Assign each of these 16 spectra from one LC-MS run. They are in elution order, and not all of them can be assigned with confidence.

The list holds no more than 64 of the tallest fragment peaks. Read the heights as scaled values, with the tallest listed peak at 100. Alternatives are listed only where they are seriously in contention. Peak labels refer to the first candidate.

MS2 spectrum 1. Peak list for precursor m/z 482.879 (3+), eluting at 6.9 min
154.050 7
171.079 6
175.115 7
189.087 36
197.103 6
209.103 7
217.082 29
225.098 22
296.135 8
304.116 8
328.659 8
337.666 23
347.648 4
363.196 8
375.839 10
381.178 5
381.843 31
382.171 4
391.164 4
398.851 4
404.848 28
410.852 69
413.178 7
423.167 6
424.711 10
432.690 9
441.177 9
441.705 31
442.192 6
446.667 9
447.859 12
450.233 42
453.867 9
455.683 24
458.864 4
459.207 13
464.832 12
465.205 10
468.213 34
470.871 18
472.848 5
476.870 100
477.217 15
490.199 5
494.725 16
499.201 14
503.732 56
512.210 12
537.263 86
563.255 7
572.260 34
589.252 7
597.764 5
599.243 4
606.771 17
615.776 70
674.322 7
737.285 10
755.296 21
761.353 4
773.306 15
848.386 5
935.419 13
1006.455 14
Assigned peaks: y3 = 363.196, y4 = 450.233, y5 = 537.263, y6 = 674.322, y6(2+) = 337.666, y7 = 761.353, y7(2+) = 381.178, y8 = 848.386, y9 = 935.419, y9(2+) = 468.213, y10 = 1006.455, y10(2+) = 503.732, y11(2+) = 572.260, y11(3+) = 381.843, y12(2+) = 615.776, y12(3+) = 410.852, y13(3+) = 453.867, b2 = 217.082, b3 = 304.116, b4 = 441.177, b5 = 512.210, b6 = 599.243, b8 = 773.306, b9(2+) = 455.683, b10(2+) = 499.201, y6-H2O(2+) = 328.659, y9-H2O(2+) = 459.207, y10-H2O(2+) = 494.725, y11-H2O(2+) = 563.255, y12-H2O(2+) = 606.771, b4-H2O = 423.167, b8-H2O = 755.296, b10-H2O(2+) = 490.199, a2 = 189.087, a4 = 413.178, precursor-H2O(3+) = 476.870, int SH-CO = 197.103, int HA = 209.103, int SH = 225.098, int SHA = 296.135
Best hit: SESHASSSHSSSTR, 0.99
Modified residues: none | Chemical formula: C54H87N21O26 | Intensity explained: 79% | Protein: Small acidic protein-like domain-containing protein (TGME49_235740, S8G4Z1) | Species: Toxoplasma gondii

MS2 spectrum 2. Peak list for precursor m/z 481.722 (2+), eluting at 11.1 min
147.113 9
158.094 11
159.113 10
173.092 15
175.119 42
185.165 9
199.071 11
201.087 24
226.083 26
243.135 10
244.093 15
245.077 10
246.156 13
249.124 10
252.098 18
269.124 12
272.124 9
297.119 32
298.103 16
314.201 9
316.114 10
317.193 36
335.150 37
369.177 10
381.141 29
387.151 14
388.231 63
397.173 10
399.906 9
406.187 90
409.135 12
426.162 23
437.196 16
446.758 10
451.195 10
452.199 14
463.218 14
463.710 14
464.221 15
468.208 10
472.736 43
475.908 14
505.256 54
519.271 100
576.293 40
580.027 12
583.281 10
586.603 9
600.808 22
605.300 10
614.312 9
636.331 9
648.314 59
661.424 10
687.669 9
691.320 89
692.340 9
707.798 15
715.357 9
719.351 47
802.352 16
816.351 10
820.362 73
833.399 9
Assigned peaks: y1 = 175.119, y2 = 246.156, y3 = 317.193, y4 = 388.231, y5 = 519.271, y6 = 648.314, y7 = 719.351, y8 = 833.399, b2 = 244.093, y1-NH3 = 158.094, b2-H2O = 226.083, b3-H2O = 297.119, b3-NH3 = 298.103, b4-H2O = 426.162
Best hit: ENAEMAAAR, 0.99
Modified residues: none | Chemical formula: C37H63N13O15S | Intensity explained: 34% | Protein: AP2 domain transcription factor AP2VIIa-6 (TGRH88_035960, A0A7J6K719) | Species: Toxoplasma gondii

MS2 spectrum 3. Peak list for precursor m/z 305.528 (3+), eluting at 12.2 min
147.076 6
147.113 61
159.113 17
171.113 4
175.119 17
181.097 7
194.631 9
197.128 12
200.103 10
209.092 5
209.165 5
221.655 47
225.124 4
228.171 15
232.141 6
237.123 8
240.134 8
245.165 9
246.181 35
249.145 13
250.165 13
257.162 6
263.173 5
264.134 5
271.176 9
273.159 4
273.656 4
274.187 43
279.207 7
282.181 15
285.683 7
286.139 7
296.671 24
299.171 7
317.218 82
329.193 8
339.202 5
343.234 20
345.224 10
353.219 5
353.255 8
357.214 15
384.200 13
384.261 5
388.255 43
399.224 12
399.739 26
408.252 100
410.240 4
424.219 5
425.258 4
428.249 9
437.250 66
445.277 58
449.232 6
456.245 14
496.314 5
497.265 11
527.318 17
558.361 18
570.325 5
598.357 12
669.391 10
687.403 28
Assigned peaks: y1 = 147.113, y2 = 246.181, y3 = 317.218, y3(2+) = 159.113, y4 = 388.255, y4(2+) = 194.631, y5 = 445.277, y6 = 558.361, y7 = 687.403, y8(2+) = 408.252, b2 = 228.171, b3 = 357.214, b5 = 527.318, b6 = 598.357, b7 = 669.391, y5-NH3 = 428.249, y8-NH3(2+) = 399.739, b3-H2O = 339.202, int LG = 171.113, int GAA = 200.103, int GAAV = 299.171
Best hit: VKELGAAVK, 0.99
Modified residues: none | Chemical formula: C41H75N11O12 | Intensity explained: 54% | Protein: DnaK family protein (TGME49_226830, S8F106) | Species: Toxoplasma gondii

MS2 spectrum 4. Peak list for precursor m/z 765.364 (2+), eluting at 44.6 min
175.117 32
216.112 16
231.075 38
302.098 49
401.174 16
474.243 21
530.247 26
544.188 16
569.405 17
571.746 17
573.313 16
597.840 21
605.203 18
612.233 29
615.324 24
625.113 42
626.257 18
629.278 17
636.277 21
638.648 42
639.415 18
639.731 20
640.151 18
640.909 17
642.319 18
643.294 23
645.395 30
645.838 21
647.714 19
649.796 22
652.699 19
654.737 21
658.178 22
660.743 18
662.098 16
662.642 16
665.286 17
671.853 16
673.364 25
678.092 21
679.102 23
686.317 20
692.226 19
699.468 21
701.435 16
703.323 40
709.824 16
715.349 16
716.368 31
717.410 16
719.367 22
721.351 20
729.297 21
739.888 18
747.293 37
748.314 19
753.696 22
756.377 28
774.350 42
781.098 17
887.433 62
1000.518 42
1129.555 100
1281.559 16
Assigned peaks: none made
Best hit: no peptide assigned

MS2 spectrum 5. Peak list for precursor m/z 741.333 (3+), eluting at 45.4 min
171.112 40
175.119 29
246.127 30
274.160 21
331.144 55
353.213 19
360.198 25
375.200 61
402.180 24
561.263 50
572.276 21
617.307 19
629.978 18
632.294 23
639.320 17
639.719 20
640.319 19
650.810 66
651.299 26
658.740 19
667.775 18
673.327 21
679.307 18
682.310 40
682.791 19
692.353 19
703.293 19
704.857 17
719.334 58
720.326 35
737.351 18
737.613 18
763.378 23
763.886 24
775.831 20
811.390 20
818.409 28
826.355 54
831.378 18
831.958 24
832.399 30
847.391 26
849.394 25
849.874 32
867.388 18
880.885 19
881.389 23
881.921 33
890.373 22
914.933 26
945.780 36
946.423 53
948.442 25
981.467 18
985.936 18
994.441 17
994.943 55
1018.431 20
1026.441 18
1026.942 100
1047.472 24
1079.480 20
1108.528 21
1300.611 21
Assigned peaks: y1 = 175.119, y3 = 375.200, y5 = 561.263, y6 = 632.294, y7 = 719.334, y8 = 847.391, y9 = 948.442, y10 = 1079.480, y16(2+) = 946.423, y17(2+) = 1026.441, b2 = 171.112, b3 = 331.144, b5 = 572.276, b6 = 673.327, b14(2+) = 831.378, y15-H2O(2+) = 880.885, y17-CH4SO(2+) = 994.441, b11-H2O(2+) = 679.307, int C[Carbamidomethyl]LQ = 402.180, y15-H2O(2+) M+1 = 881.389
Best hit: AVC[Carbamidomethyl]LQTWHM[Oxidation]MTQSAADAER, 0.90; alternatively AVC[Carbamidomethyl]LQTWHMM[Oxidation]TQSAADAER, 0.10
The peaks do not settle the modification site.
Modified residues: carbamidomethylation on C3 and oxidation on M9 | Chemical formula: C91H144N28O31S3 | Intensity explained: 34% | Protein: Splicing factor Cactin (TGME49_244380, S8GPP8) | Species: Toxoplasma gondii

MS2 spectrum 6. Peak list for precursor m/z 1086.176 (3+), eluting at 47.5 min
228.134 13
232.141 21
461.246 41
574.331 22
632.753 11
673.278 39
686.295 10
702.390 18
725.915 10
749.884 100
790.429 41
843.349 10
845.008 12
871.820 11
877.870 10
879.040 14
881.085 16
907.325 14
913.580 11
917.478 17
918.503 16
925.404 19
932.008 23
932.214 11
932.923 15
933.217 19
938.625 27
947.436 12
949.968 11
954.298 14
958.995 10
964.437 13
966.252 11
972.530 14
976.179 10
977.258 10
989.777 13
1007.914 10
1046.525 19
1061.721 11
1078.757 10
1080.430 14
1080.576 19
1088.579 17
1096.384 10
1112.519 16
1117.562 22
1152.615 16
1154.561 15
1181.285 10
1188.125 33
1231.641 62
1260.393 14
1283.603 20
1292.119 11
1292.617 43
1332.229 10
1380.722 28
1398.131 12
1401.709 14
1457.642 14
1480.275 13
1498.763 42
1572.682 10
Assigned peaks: none made
Best hit: unassigned

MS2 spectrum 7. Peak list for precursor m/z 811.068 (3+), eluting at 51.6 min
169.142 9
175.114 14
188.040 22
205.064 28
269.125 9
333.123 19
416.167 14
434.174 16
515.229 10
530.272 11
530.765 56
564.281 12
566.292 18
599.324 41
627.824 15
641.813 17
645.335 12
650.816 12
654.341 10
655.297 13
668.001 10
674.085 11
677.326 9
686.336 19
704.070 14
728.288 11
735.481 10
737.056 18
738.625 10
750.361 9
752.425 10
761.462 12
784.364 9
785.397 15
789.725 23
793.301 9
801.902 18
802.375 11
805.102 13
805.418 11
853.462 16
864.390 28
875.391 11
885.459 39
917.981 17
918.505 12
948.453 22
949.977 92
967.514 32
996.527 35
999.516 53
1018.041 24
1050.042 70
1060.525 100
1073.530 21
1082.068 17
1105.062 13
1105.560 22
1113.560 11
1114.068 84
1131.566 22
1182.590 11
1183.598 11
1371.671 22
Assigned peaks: y4 = 564.281, y5 = 750.361, y8 = 1060.525, y8(2+) = 530.765, y9 = 1131.566, y16(2+) = 885.459, y17(2+) = 949.977, y18(2+) = 999.516, y19(2+) = 1050.042, y20(2+) = 1114.068, b2 = 205.064, b3 = 333.123, b4 = 434.174, b13(2+) = 650.816, b14 = 1371.671, b14(2+) = 686.336, y8-CH4SO = 996.527, y9-H2O = 1113.560, y16-CH4SO(2+) = 853.462, y17-CH4SO(2+) = 917.981, y18-CH4SO(2+) = 967.514, y19-CH4SO(2+) = 1018.041, y20-CH4SO(2+) = 1082.068, y20-H2O(2+) = 1105.062, y20-NH3(2+) = 1105.560, b3-CH4SO = 269.125, b5-H2O = 515.229, b13-H2O(2+) = 641.813, b14-H2O(2+) = 677.326
Best hit: GM[Oxidation]QTVEGRPGASLAPVNWM[Oxidation]EIR, 0.99
Modified residues: oxidation on M2 and oxidation on M19 | Chemical formula: C103H167N31O33S2 | Intensity explained: 63% | Protein: pyruvate carboxylase (TGME49_284190, S8F846) | Species: Toxoplasma gondii

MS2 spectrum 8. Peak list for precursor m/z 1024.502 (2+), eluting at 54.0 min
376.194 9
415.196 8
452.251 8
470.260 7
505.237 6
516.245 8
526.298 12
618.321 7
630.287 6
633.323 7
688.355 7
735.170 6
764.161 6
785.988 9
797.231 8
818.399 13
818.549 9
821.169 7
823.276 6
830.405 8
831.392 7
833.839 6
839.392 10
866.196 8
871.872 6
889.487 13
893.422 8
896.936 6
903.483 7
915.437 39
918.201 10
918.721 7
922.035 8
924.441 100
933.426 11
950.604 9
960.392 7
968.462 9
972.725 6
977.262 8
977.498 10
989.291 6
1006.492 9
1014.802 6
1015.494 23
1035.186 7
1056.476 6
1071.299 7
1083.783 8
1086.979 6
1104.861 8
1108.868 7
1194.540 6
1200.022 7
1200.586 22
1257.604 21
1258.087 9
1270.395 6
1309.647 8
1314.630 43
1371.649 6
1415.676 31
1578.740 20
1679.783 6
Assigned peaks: y3 = 376.194, y4 = 505.237, y5 = 618.321, y7 = 818.399, y8 = 933.426, y11 = 1200.586, y12 = 1257.604, y13 = 1314.630, y14 = 1415.676, y15 = 1578.740, y16 = 1679.783, y18(2+) = 924.441, b5 = 470.260, b6 = 633.323, y16-H2O(2+) = 831.392, y18-H2O(2+) = 915.437, b5-H2O = 452.251, b9-H2O = 830.405, precursor-H2O(2+) = 1015.494
Best hit: LSPATYTGGPGLDEALENSR, 0.99
Modified residues: none | Chemical formula: C87H138N24O33 | Intensity explained: 53% | Protein: AP2 domain transcription factor AP2VIII-7 (AP2VIII7, S8F0Y8) | Species: Toxoplasma gondii

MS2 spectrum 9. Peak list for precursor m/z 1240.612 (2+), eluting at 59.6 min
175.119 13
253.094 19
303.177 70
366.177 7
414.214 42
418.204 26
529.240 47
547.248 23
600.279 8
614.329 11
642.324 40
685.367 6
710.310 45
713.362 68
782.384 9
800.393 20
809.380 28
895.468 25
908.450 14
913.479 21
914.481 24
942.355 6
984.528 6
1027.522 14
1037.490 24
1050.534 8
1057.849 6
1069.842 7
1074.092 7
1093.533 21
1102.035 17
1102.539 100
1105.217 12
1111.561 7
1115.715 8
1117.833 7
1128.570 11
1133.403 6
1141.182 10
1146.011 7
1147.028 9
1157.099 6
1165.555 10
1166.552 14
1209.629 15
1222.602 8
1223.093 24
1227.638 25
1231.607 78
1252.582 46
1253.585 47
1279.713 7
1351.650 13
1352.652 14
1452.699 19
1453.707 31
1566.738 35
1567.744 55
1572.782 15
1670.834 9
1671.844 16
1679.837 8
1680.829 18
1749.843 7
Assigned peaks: y1 = 175.119, y2 = 303.177, y3 = 418.204, y4 = 547.248, y5 = 710.310, y6 = 809.380, y7 = 908.450, y8 = 1037.490, y9 = 1165.555, y10 = 1252.582, y11 = 1351.650, y12 = 1452.699, y13 = 1566.738, y14 = 1679.837, y19(2+) = 1102.035, b3 = 414.214, b4 = 529.240, b5 = 642.324, b6 = 713.362, b7 = 800.393, b8 = 913.479, b9 = 1027.522, b10 = 1128.570, b11 = 1227.638, b11(2+) = 614.329, b15 = 1670.834, y15-NH3 = 1749.843, b7-H2O = 782.384, b8-H2O = 895.468, b11-H2O = 1209.629, a6 = 685.367, precursor-NH3(2+) = 1231.607, int HD = 253.094, int IHD = 366.177, b8 M+1 = 914.481, y19(2+) M+1 = 1102.539, y9 M+1 = 1166.552, y10 M+1 = 1253.585, y11 M+1 = 1352.652, y12 M+1 = 1453.707, y13 M+1 = 1567.744, b15 M+1 = 1671.844, y14 M+1 = 1680.829
Best hit: YIHDLASLNTVSQEVVYEDQR at M+1, 0.90
Modified residues: none | Chemical formula: C108H167N29O38 | Intensity explained: 86%

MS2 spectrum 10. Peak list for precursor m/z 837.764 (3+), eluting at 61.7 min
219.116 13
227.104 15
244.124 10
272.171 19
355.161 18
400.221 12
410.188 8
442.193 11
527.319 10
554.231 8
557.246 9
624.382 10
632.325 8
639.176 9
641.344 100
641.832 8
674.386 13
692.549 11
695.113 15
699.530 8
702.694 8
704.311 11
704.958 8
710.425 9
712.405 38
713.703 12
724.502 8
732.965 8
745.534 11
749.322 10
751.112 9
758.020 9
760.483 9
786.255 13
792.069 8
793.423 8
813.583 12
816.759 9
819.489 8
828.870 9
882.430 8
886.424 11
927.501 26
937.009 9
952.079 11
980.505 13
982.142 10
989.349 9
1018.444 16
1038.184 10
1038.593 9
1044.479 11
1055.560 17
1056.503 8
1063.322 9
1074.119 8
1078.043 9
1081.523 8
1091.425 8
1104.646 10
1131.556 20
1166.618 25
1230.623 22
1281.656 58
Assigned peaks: y2 = 272.171, y7 = 712.405, y9 = 927.501, y10 = 1055.560, y12 = 1281.656, b4 = 557.246, b5 = 704.311, b9 = 1131.556, b10 = 1230.623, y12-H2O(2+) = 632.325, b10-CH4SO = 1166.618, a2 = 219.116, int PEQ = 355.161, int PEQS = 442.193
Best hit: M[Oxidation]VYFFKDALVPEQSQAGALQPR, 0.90
Modified residues: oxidation on M1 | Chemical formula: C114H175N29O33S | Intensity explained: 34% | Protein: STEEP1 domain-containing protein (TGME49_269410, S8EY60) | Species: Toxoplasma gondii

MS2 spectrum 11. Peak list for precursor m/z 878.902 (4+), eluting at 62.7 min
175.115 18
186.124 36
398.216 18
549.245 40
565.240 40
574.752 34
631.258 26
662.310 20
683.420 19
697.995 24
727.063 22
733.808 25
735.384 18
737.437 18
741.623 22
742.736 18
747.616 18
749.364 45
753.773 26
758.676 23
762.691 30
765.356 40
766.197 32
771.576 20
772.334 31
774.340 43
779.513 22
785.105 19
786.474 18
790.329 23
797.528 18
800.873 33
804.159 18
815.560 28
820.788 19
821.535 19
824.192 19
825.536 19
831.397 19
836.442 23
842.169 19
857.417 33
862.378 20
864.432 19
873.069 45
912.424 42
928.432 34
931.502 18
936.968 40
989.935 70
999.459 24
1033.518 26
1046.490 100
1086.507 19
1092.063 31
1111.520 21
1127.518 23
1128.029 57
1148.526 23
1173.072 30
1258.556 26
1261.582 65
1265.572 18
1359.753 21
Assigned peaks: y5 = 565.240, y7 = 765.356, y9 = 999.459, y10 = 1127.518, y11 = 1258.556, b10(2+) = 574.752, b11 = 1261.582, b15(2+) = 800.873, b19(2+) = 1046.490, b19(3+) = 697.995, b20(2+) = 1128.029, a2 = 186.124
Best hit: NVSSEVHEHEIPGGQYTNLYMQAYSLGM[Oxidation]ADR, 0.45; alternatively NVSSEVHEHEIPGGQYTNLYM[Oxidation]QAYSLGMADR, 0.45
The peaks do not settle the modification site.
Protein: pyruvate carboxylase (TGME49_284190, S8F846) | Species: Toxoplasma gondii

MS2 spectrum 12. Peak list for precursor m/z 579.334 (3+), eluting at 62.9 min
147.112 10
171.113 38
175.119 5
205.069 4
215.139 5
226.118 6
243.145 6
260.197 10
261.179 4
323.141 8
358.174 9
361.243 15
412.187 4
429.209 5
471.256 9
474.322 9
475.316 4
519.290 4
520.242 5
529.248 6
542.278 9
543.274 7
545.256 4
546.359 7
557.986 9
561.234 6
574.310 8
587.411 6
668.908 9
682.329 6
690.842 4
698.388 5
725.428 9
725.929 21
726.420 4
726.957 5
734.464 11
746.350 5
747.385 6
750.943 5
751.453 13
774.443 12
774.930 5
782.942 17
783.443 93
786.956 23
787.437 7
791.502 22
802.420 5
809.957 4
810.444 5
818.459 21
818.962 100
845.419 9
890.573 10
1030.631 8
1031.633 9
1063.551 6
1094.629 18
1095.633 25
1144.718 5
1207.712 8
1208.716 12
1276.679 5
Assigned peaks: none made
Best hit: no peptide assigned

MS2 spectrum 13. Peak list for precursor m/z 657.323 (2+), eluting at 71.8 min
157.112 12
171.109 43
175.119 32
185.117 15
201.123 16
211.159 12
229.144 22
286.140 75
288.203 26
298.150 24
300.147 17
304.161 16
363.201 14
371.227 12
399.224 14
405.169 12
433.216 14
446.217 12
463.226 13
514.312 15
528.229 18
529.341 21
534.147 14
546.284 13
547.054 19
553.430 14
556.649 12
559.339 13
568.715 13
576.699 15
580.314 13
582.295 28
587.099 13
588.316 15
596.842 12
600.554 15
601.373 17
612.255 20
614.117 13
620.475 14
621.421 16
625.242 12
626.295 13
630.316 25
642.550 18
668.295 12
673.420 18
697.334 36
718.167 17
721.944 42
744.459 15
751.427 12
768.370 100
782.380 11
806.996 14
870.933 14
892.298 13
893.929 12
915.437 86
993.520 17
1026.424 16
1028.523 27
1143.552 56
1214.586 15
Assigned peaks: none made
Best hit: none found

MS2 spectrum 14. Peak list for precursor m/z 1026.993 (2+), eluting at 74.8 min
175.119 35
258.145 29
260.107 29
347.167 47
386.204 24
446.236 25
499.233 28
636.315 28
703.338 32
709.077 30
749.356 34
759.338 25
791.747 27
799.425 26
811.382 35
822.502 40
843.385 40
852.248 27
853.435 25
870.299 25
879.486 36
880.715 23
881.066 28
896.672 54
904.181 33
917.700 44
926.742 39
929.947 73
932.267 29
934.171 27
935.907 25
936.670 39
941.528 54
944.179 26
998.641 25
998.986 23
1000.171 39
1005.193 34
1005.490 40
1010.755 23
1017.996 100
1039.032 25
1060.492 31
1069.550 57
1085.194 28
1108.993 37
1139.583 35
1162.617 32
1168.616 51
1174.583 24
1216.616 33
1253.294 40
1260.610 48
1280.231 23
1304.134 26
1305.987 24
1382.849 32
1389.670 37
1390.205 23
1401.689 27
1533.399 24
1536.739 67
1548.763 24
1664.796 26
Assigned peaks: y1 = 175.119, y3 = 347.167, y4 = 446.236, y6 = 703.338, y9 = 1060.492, y11 = 1260.610, b3 = 258.145, b6-H2O = 499.233
Best hit: TGVMGAFQSLEEVQEVGDR at M+1, 0.90
Modified residues: none | Chemical formula: C86H138N24O32S | Intensity explained: 12%

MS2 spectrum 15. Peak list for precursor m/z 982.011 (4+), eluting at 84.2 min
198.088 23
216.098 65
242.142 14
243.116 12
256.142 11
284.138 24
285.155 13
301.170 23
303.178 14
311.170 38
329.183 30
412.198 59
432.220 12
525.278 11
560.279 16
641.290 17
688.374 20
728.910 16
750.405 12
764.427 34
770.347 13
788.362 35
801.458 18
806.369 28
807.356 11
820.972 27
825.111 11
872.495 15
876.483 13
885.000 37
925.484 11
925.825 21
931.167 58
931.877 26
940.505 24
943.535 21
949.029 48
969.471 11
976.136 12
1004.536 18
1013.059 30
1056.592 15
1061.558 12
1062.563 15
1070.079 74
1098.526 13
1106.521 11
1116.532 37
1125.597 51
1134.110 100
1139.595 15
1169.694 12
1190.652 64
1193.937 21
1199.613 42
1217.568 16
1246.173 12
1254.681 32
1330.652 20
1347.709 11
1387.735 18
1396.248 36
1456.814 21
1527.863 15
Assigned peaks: y2 = 303.178, y3 = 432.220, y4 = 560.279, y5 = 688.374, y6 = 801.458, y7 = 872.495, y8 = 943.535, y10 = 1169.694, y13 = 1456.814, y13(2+) = 728.910, y14 = 1527.863, y14(2+) = 764.427, y15(2+) = 820.972, y16(2+) = 885.000, y17(2+) = 949.029, y18(2+) = 1013.059, y19(2+) = 1070.079, y20(2+) = 1134.110, y21(2+) = 1190.652, y22(2+) = 1254.681, y23(2+) = 1347.709, y24(2+) = 1396.248, y24(3+) = 931.167, y33(3+) = 1199.613, b2 = 216.098, b3 = 329.183, y16-NH3(2+) = 876.483, y19-NH3(2+) = 1061.558, y20-NH3(2+) = 1125.597, y22-NH3(2+) = 1246.173, y24-NH3(2+) = 1387.735, b2-H2O = 198.088, b3-H2O = 311.170, b11-H2O = 969.471, b12-H2O = 1116.532, int PW-CO = 256.142, int PW = 284.138, int PWQ = 412.198
Best hit: NTLPSGTASGTFPWQIQNQQQLASAELLAALKQEQR, 0.99
Modified residues: none | Chemical formula: C171H274N50O56 | Intensity explained: 73% | Protein: non-specific serine/threonine protein kinase (TGME49_253440, S8FAN7) | Species: Toxoplasma gondii

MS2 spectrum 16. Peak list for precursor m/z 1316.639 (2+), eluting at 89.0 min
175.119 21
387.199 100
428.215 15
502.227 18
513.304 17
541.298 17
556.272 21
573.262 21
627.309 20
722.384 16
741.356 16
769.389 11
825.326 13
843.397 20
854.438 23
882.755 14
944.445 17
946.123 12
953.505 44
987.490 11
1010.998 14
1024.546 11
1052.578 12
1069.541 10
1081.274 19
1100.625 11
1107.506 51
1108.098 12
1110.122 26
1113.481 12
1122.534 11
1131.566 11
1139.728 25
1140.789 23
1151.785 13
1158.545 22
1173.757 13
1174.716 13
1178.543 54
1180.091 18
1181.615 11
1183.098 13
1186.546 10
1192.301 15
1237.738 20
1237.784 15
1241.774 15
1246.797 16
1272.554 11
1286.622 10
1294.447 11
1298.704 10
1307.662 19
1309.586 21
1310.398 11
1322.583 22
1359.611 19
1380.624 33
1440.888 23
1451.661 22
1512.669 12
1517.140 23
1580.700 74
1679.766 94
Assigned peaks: y1 = 175.119, y3 = 387.199, y4 = 502.227, y5 = 573.262, y8 = 843.397, y9 = 944.445, y10 = 1107.506, y11 = 1178.543, y12 = 1309.586, y13 = 1380.624, y14 = 1451.661, y15 = 1580.700, y16 = 1679.766, b6 = 541.298, b11 = 854.438, b12 = 953.505, b13 = 1052.578, b14 = 1181.615, b9-H2O = 722.384, a6 = 513.304
Best hit: LGIDAAGAAGGVVEAAMAYTGNVADPDR, 0.99
Modified residues: none | Chemical formula: C111H178N32O40S | Intensity explained: 51% | Protein: pyruvate carboxylase (TGME49_284190, S8F846) | Species: Toxoplasma gondii

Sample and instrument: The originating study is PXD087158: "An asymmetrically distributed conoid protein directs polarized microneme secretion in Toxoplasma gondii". Species: Toxoplasma gondii ME49. Biotinylated proteins enriched on streptavidin magnetic beads, separated by SDS-PAGE, in-gel reduced, alkylated and trypsin-digested; peptides analysed by LC-MS/MS on Orbitrap Astral and Orbitrap Eclipse. The sample: extract: streptavidin enrichment of biotinylated proteins, in-gel tryptic digest. Proteolysis: trypsin.